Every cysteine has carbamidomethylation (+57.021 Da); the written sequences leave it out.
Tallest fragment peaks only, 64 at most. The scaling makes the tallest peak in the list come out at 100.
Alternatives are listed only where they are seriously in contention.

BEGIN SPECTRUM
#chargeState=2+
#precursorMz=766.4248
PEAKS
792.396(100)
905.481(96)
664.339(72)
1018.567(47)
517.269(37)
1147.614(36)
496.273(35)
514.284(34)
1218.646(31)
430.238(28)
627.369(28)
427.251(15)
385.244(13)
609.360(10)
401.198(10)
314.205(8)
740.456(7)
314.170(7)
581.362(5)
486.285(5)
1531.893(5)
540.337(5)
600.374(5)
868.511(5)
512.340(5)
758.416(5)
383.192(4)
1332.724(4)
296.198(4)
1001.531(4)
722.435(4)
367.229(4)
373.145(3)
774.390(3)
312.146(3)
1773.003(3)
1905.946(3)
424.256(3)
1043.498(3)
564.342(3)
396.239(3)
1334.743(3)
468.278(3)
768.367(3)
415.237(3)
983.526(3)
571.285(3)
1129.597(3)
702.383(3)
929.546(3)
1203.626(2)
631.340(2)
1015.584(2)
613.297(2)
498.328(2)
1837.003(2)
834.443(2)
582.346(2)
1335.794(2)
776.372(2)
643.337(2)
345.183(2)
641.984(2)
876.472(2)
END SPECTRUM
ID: SLIAELLQFSPSAR
Probability correct: 0.99
Modified residues: none
Mass error: -3.6 ppm
Matched intensity: 83%
Protein: Testis-specific serine/threonine-protein kinase 6 (Tssk6, Q925K9)
Taxon: Mus musculus
Precursor neutral mass: 1530.835 Da
Order not fixed by the main ion series: S1-I3, P11-R14
Peak annotations:
296.198  b3-18
314.170  int IAE
314.205  b3
367.229  b4-18
385.244  b4
427.251  int LIAE
430.238  y4
496.273  b5-18
514.284  b5
517.269  y5
609.360  b6-18
627.369  b6
664.339  y6
722.435  b7-18
740.456  b7
774.390  y7-18
792.396  y7
868.511  b8
905.481  y8
1001.531  y9-17
1015.584  b9
1018.567  y9
1129.597  y10-18
1147.614  y10
1218.646  y11

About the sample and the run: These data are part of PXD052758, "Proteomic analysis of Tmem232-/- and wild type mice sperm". Sample organism: Mus musculus. Experimental condition: material: sperm from caudal epididymis; time: 8 weeks old; multiplexed genotypes: Tmem232 knockout and wild type. Proteins were subjected to digestion with trypsin. Note that the instrument was timsTOF Pro. The software merged each recognised isotope cluster into one peak at charge 1.